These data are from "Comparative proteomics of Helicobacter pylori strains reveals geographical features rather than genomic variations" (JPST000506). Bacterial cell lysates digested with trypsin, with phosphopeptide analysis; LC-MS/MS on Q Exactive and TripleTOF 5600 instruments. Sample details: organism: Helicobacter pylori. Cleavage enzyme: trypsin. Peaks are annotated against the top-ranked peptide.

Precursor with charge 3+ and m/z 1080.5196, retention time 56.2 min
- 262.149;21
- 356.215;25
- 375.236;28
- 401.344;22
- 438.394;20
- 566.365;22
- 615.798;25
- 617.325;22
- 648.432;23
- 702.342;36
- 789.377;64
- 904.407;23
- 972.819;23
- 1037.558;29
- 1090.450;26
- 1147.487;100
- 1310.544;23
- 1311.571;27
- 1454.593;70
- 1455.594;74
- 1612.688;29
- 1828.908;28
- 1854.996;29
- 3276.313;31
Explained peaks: 262.149 [y2] | 356.215 [b3] | 375.236 [y3] | 702.342 [y6] | 789.377 [y7] | 904.407 [y8] | 1090.450 [y10] | 1147.487 [y11] | 1310.544 [y12] | 1454.593 [y14] | 1455.594 [y14 isotope]
Best hit: EILVAYGVDIDAVAGWLGSYGGEDSPDDISR
Assignment confidence: 0.90
Modifications: none
Error: +2.0 ppm
Explained intensity: 60%
Cleavages seen: 10 of 30
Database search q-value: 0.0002
Protein's organism: Helicobacter pylori